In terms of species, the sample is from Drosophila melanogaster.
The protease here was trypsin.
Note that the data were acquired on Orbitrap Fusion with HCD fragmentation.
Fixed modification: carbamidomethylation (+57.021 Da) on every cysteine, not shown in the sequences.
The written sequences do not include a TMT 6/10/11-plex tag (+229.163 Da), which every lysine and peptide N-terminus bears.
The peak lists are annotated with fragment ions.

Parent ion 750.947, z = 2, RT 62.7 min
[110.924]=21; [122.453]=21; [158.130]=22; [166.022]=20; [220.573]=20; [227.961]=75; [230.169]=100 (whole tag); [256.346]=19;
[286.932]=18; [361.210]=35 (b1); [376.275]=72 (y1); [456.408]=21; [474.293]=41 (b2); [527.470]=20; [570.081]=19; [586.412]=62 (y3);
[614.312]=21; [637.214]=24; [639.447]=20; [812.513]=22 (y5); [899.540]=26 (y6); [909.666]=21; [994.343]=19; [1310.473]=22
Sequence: MLQSPEPLK 0.99
Formula: C62[13C]8H119N13[15N]2O18S
Intensity explained: 47%
Cleavages seen: 6 of 8
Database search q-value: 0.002
Neutral mass: 1499.879 Da